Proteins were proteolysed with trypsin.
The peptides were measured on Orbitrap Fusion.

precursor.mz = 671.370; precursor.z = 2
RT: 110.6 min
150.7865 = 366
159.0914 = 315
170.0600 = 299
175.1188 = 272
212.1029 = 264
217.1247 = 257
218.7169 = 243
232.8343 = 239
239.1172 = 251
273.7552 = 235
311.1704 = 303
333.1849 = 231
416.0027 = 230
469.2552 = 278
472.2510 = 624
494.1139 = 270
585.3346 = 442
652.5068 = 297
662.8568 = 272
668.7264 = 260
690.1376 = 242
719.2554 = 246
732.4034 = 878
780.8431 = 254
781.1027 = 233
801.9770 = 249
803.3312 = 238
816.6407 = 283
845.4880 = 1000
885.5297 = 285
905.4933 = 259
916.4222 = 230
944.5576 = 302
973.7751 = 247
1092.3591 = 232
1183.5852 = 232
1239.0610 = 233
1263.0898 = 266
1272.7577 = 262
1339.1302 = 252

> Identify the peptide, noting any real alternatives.
1. WPNVIFLPAER, probability 0.99

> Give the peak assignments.
imm(W) 159.0914, y1 175.1188, int PNV 311.1704, y4 472.2510, y5 585.3346, precursor-NH3^2+ 662.8568, y6 732.4034, y7 845.4880, y8 944.5576

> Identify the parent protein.
Protein kinase domain-containing protein (CHLRE_10g455000v5, A0A2K3DBF5), residues 499 to 509 (not unique: other genes encoding it, 1).